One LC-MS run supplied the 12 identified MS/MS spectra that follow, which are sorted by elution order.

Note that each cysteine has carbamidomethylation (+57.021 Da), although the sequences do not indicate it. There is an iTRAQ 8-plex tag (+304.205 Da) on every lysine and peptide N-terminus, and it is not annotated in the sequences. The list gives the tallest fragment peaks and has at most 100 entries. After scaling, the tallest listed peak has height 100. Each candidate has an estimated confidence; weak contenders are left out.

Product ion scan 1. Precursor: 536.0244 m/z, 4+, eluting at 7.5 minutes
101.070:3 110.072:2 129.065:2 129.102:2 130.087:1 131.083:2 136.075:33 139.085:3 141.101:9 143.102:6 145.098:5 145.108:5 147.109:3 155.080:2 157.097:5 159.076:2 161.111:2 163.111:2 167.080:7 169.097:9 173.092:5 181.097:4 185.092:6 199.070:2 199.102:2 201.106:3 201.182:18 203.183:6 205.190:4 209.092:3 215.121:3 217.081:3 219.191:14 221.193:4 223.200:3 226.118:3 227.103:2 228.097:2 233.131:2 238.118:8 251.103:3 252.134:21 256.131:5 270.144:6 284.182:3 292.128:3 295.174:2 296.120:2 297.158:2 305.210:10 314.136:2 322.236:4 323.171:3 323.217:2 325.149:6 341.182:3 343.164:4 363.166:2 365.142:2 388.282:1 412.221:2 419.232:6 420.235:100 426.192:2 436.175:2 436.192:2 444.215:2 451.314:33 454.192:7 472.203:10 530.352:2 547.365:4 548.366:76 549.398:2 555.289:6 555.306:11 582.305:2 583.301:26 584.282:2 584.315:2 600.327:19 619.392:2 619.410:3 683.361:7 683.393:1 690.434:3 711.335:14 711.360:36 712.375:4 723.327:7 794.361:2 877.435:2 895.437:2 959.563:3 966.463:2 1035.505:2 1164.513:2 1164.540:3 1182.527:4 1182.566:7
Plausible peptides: {"DYQPSASEPATAAPK": "firm, 99%"}
Calculated monoisotopic mass: 2140.1262 Da
Intensity explained: 66%
Bond coverage: 10 of 14
Residues whose order the peaks leave open: P4-S5, S7-E8, P9-T11
Assigned peaks:
mz,ion
101.070,Q immonium
136.075,Y immonium
141.101,int PA-CO
145.098,int AT-CO
155.080,int AT-H2O
157.097,int PS-CO
159.076,int SA
167.080,int PS-H2O
169.097,int PA
173.092,int AT
185.092,int PS
199.070,int SE-H2O
209.092,int EP-H2O
217.081,int SE
226.118,int QP
227.103,int EP
252.134,int PAT-H2O
270.144,int PAT
292.128,int YQ
305.210,intact tag
420.235,b1
451.314,y1
472.203,int PSASE
530.352,y2-H2O
548.366,y2
555.306,a2
583.301,b2
619.410,y3
683.361,a3
690.434,y4
711.360,b3
877.435,b5-H2O
895.437,b5
959.563,y7
966.463,b6
1035.505,b7-H2O
1164.540,b8-H2O
1182.566,b8

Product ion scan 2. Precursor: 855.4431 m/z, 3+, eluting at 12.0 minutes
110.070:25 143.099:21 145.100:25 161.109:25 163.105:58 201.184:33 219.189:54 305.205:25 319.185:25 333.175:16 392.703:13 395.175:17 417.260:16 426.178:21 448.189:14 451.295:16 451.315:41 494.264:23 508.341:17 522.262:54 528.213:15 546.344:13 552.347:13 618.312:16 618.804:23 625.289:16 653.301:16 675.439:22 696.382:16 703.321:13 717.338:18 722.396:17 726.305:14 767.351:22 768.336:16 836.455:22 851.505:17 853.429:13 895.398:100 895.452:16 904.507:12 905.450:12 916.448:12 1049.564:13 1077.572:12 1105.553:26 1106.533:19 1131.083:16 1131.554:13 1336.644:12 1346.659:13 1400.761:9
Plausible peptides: {"GCMNQPILCHQQTQIK": "good, 90%"}
Calculated monoisotopic mass: 2563.3283 Da
Intensity explained: 29%
Bond coverage: 6 of 15
Residues whose order the peaks leave open: G1-C2, P6-I7, L8-I15
Assigned peaks:
mz,ion
110.070,H immonium
451.315,y1
494.264,a2
522.262,b2
653.301,b3
675.439,y3-NH3
767.351,b4
895.398,b5
1105.553,b7

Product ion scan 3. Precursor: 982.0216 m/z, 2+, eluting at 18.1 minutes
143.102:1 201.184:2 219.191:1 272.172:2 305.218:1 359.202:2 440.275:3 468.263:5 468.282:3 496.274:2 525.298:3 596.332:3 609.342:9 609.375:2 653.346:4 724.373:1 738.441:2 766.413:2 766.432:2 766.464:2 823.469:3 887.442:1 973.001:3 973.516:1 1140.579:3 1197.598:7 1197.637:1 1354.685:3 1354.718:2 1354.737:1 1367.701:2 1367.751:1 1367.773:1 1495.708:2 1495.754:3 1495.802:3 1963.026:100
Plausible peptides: {"YGAGIGPGVYDIHSPR": "firm, 99%"}
Calculated monoisotopic mass: 1962.0266 Da
Intensity explained: 84%
Bond coverage: 11 of 15
Residues whose order the peaks leave open: P7-V9, I12-H13, P15-R16
Assigned peaks:
mz,ion
272.172,y2
359.202,y3
440.275,a1
468.282,b1
525.298,b2
596.332,b3
609.342,y5
653.346,b4
724.373,y6
738.441,a5
766.432,b5
823.469,b6
887.442,y7
973.001,precursor-H2O 2+
973.516,precursor-NH3 2+
1140.579,y10
1197.598,y11
1354.685,b11
1367.701,y13
1495.754,y15
1963.026,precursor

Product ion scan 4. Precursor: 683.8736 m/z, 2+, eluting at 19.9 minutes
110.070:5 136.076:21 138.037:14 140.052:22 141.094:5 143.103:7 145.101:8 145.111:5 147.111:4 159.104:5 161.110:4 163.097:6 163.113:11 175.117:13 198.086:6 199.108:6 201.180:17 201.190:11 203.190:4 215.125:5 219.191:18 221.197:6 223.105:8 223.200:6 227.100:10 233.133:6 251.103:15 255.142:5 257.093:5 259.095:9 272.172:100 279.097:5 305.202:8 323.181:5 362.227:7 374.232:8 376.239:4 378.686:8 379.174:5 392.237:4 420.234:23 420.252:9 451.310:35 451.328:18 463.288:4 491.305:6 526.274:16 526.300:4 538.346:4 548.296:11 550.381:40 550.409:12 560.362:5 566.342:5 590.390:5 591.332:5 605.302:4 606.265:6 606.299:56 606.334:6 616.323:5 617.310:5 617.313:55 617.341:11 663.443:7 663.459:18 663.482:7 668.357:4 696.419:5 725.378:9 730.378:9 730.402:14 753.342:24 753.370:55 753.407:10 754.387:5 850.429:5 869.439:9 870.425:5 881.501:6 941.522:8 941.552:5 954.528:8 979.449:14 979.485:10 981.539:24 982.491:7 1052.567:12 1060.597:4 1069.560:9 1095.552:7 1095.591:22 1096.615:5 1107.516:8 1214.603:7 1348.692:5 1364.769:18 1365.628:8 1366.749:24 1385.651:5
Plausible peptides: {"SVVSGFVDPR": "good, 90%"}
Calculated monoisotopic mass: 1365.7559 Da
Intensity explained: 16%
Bond coverage: 6 of 9
Residues whose order the peaks leave open: S4-F6, V7-D8
Assigned peaks:
mz,ion
175.117,y1
255.142,y2-NH3
272.172,y2
392.237,b1
491.305,b2
590.390,b3
881.501,b6
1095.591,b8
1366.749,precursor

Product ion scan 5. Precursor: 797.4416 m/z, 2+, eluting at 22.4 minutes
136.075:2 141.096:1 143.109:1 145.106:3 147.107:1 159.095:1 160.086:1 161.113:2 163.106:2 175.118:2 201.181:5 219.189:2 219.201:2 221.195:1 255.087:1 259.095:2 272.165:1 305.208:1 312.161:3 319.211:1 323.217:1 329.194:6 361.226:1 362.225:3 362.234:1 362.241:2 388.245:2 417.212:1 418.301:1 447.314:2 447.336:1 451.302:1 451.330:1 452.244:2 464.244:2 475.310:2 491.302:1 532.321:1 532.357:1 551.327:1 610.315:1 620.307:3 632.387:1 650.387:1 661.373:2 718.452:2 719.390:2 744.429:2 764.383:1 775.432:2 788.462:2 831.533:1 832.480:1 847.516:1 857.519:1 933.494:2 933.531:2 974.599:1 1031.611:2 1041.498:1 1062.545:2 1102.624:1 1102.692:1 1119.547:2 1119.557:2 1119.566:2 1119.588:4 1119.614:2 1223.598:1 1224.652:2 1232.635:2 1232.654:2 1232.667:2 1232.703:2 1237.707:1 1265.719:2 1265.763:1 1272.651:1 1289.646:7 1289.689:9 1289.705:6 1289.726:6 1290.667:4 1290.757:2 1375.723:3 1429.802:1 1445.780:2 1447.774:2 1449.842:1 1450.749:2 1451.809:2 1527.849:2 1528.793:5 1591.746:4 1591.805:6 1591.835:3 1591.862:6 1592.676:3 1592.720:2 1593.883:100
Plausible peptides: {"GLGETLVGAYPGR": "good, 90%"}
Calculated monoisotopic mass: 1592.8829 Da
Intensity explained: 47%
Bond coverage: 11 of 12
Taxon: Arachis hypogaea
Residues whose order the peaks leave open: P11-G12
Assigned peaks:
mz,ion
136.075,Y immonium
175.118,y1
312.161,y3-NH3
329.194,y3
362.234,b1
475.310,b2
620.307,y6
661.373,b4
719.390,y7
744.429,b5-H2O
832.480,y8
857.519,b6-H2O
933.531,y9
974.599,b7
1031.611,b8
1062.545,y10
1102.624,b9
1119.588,y11
1232.667,y12
1237.707,a10
1265.719,b10
1593.883,precursor

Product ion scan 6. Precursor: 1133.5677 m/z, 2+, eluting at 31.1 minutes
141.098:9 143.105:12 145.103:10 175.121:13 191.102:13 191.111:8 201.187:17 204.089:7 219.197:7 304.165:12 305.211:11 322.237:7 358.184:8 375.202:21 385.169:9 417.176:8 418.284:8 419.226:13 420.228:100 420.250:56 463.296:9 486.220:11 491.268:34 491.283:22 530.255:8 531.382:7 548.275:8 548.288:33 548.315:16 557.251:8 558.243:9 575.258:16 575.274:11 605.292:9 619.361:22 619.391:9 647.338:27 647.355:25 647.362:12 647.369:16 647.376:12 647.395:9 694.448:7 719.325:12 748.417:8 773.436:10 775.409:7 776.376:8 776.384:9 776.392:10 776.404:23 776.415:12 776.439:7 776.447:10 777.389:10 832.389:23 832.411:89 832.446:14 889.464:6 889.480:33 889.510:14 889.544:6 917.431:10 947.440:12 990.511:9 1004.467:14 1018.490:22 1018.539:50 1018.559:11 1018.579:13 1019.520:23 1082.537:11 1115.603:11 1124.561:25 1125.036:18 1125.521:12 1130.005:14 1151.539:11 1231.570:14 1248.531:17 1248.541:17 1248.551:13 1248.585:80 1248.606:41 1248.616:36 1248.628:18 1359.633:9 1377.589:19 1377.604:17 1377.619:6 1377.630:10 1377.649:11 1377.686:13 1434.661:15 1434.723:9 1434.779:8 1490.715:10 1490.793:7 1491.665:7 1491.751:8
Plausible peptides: {"DAGVEIEPFGDLNTEAER": "firm, 99%"}
Calculated monoisotopic mass: 2265.1068 Da
Intensity explained: 35%
Bond coverage: 15 of 17
Residues whose order the peaks leave open: D1-A2, T14-E15
Assigned peaks:
mz,ion
175.121,y1
304.165,y2
305.211,intact tag
375.202,y3
417.176,int PFGD
491.283,b2
548.288,b3
605.292,y5
647.369,b4
719.325,y6
748.417,a5
776.404,b5
832.411,y7
889.480,b6
947.440,y8
1004.467,y9
1018.539,b7
1115.603,b8
1124.561,precursor-H2O 2+
1125.036,precursor-NH3 2+
1151.539,y10
1231.570,y11-NH3
1248.585,y11
1359.633,y12-H2O
1377.630,y12
1434.723,b11
1490.715,y13

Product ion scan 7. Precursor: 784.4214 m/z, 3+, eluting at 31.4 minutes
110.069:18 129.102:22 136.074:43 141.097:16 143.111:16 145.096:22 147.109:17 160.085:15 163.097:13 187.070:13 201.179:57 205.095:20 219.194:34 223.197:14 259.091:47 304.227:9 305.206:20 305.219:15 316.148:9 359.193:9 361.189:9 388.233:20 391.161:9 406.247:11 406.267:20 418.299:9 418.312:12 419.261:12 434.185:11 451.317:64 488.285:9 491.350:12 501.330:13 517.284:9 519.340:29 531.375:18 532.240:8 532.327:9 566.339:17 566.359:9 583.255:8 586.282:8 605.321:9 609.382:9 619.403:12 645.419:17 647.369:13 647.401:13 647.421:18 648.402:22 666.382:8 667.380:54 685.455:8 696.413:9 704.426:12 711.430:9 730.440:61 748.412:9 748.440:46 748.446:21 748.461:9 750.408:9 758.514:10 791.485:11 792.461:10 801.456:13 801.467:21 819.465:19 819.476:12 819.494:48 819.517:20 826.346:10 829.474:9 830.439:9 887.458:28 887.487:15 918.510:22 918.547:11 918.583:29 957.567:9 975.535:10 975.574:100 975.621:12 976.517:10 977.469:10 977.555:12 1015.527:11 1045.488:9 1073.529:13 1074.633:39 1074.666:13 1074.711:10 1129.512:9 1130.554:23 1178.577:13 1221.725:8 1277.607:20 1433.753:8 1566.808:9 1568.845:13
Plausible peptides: {"TLQTAVGVFGGEGYTDK": "firm, 99%"}
Calculated monoisotopic mass: 2350.2630 Da
Intensity explained: 39%
Bond coverage: 15 of 16
Residues whose order the peaks leave open: G11-E12
Assigned peaks:
mz,ion
136.074,Y immonium
391.161,int FGGE
406.267,b1
451.317,y1
491.350,a2
501.330,b2-H2O
519.340,b2
566.339,y2
619.403,a3
647.401,b3
667.380,y3
730.440,b4-H2O
748.446,b4
791.485,a5
801.467,b5-H2O
819.494,b5
830.439,y4
887.487,y5
918.547,b6
957.567,b7-H2O
975.574,b7
1073.529,y7
1074.633,b8
1130.554,y8
1221.725,b9
1277.607,y9

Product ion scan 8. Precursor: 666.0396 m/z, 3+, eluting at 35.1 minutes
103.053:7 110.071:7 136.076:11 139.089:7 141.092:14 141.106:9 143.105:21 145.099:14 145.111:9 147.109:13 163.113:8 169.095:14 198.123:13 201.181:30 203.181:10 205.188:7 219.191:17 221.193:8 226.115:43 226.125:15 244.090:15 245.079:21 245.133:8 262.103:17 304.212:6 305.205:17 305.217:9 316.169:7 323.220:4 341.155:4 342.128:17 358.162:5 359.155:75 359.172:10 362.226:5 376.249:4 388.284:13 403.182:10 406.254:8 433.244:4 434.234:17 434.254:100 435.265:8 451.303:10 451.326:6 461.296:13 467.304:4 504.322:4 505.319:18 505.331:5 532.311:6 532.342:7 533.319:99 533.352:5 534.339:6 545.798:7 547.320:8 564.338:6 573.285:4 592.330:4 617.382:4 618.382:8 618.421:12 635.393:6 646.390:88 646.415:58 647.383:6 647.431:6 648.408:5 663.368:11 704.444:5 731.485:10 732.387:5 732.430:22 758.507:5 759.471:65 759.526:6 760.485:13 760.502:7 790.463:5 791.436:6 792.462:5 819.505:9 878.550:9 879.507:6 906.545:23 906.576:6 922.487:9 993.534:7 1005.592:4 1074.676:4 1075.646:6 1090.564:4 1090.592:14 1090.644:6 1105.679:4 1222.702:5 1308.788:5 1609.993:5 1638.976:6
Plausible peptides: {"EVLLFPAMKPQD": "firm, 99%"}
Calculated monoisotopic mass: 1995.1324 Da
Intensity explained: 36%
Bond coverage: 8 of 11
Residues whose order the peaks leave open: L4-F5, M8-K9, Q11-D12
Assigned peaks:
mz,ion
244.090,y2-H2O
245.079,y2-NH3
262.103,y2
342.128,y3-NH3
359.155,y3
406.254,a1
434.254,b1
505.331,a2
533.319,b2
545.798,y7 2+
618.421,a3
646.415,b3
819.505,b9 2+
906.545,b5
922.487,y5
993.534,y6
1090.592,y7

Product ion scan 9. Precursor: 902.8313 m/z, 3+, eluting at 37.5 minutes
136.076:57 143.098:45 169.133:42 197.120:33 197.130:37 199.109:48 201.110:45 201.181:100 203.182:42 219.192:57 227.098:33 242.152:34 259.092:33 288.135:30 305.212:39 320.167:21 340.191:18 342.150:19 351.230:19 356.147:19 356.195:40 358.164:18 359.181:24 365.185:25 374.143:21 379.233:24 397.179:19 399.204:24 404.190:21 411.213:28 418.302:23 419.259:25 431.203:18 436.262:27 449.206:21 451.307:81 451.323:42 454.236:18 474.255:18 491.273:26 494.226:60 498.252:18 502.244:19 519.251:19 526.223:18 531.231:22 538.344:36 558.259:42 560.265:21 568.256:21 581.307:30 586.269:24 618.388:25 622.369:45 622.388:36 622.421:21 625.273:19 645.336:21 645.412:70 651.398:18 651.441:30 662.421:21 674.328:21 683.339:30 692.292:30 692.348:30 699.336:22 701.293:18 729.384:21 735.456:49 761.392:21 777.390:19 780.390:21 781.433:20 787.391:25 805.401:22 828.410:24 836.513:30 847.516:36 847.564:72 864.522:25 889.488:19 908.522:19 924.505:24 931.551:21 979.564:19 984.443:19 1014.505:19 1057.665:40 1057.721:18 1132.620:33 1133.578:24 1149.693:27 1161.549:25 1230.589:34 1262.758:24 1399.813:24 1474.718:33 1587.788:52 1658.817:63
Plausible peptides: {"EASHVEGFSPELALVTIGGGK": "good, 90%"}
Calculated monoisotopic mass: 2705.4850 Da
Intensity explained: 16%
Bond coverage: 10 of 20
Residues whose order the peaks leave open: E1-H4, V5-G7, S9-E11, L14-V15
Assigned peaks:
mz,ion
305.212,intact tag
356.195,b4-H2O 2+
451.323,y1
581.307,b8 2+
622.388,y4
729.384,b4
735.456,y5
836.513,y6
1014.505,b7
1230.589,b9-H2O
1474.718,b11
1587.788,b12
1658.817,b13

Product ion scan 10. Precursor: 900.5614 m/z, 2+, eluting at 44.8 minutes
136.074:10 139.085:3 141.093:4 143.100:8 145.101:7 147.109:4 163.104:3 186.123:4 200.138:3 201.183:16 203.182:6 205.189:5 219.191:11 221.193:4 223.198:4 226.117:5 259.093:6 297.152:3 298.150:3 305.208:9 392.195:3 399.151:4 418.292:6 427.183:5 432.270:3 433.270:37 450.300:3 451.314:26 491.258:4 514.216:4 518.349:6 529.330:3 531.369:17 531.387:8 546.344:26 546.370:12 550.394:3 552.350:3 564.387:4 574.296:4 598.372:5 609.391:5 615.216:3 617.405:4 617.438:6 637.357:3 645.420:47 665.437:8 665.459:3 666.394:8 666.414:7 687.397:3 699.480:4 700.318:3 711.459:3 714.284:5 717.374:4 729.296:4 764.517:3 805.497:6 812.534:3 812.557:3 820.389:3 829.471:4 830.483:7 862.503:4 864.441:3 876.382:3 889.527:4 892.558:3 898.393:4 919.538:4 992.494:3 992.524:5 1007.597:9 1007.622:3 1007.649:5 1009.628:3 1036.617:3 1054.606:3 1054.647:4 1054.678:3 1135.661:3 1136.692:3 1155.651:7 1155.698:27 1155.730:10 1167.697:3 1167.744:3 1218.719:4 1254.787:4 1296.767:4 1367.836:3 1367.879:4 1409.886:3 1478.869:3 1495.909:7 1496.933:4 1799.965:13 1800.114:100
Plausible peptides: {"QLVPFFVTIK": "firm, 99%"}
Calculated monoisotopic mass: 1799.1171 Da
Intensity explained: 38%
Bond coverage: 7 of 9
Residues whose order the peaks leave open: P4-F5, T8-I9
Assigned peaks:
mz,ion
392.195,int PFF
433.270,b1
451.314,y1
529.330,b2-NH3
617.438,a3
645.420,b3
665.459,y3
764.517,y4
889.527,b5
1036.617,b6
1135.661,b7
1155.698,y7
1218.719,b8-H2O
1254.787,y8
1367.879,y9
1800.114,precursor

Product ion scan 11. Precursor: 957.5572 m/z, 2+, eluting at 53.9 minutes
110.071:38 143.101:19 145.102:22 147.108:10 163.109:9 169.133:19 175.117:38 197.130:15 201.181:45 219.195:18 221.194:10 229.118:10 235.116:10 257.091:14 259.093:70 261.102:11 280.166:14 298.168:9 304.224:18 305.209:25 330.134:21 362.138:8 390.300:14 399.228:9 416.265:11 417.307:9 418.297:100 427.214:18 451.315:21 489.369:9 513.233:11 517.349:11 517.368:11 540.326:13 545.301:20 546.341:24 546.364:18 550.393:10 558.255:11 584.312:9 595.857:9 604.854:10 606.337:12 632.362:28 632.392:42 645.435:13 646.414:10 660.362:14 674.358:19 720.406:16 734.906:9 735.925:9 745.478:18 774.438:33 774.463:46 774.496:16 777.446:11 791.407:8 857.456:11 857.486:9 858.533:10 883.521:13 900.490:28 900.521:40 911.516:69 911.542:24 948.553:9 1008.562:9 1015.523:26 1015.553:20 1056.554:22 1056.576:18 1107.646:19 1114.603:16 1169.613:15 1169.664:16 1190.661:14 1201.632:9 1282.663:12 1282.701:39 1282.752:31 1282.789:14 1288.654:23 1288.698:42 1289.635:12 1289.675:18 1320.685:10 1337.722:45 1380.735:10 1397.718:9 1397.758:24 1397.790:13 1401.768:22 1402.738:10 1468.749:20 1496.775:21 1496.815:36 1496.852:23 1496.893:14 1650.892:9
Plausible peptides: {"LVDILAQHFEVVAR": "firm, 99%"}
Calculated monoisotopic mass: 1913.1041 Da
Intensity explained: 24%
Bond coverage: 9 of 13
Taxon: Arachis hypogaea
Residues whose order the peaks leave open: A6-Q7, F9-E10, V11-A13
Assigned peaks:
mz,ion
110.071,H immonium
175.117,y1
390.300,a1
399.228,int EVVA
418.297,b1
489.369,a2
517.368,b2
632.392,b3
720.406,y6
735.925,b10 2+
745.478,b4
857.456,y7
948.553,precursor-H2O 2+
1056.554,y9
1169.664,y10
1282.752,y11
1380.735,y12-NH3
1397.758,y12
1496.815,y13

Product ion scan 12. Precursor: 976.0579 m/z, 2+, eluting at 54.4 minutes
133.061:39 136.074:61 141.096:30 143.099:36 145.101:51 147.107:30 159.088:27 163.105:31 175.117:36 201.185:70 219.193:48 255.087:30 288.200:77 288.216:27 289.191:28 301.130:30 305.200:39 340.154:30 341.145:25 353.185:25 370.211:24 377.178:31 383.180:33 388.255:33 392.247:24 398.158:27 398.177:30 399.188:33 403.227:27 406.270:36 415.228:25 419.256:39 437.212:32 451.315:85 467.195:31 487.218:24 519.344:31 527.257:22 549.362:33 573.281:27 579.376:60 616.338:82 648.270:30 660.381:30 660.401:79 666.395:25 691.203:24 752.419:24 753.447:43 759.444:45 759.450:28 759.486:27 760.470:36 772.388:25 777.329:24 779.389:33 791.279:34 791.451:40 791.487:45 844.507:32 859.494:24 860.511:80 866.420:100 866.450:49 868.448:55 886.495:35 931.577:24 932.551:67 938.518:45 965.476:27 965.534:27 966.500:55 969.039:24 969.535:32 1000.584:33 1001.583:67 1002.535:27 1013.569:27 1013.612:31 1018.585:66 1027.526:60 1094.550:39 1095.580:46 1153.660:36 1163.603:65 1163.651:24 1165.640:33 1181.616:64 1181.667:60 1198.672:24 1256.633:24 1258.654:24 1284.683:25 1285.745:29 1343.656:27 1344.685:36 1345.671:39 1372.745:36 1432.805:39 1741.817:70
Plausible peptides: {"TIFSFIFPDQK": "good, 90%"}
Calculated monoisotopic mass: 1950.1076 Da
Intensity explained: 13%
Bond coverage: 6 of 10
Residues whose order the peaks leave open: T1-I2, F3-S4, F5-I6, P8-D9
Assigned peaks:
mz,ion
451.315,y1
519.344,b2
579.376,y2
753.447,b4
791.451,y4
938.518,y5
1013.612,b6
1181.667,y7-NH3
1198.672,y7
1372.745,b9
1432.805,y9
Another precursor seems to contribute: NLQVTASYPDGQSYQVSYNVDLR [z=3] - y1 175.117, y2 288.200, y3 403.227, y5 616.338, b3 660.401, b5 860.511, b7 1018.585, y10 1256.633, y11 1343.656

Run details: The material is from Arachis hypogaea. Proteins were subjected to digestion with trypsin. MS/MS acquired on TripleTOF 5600.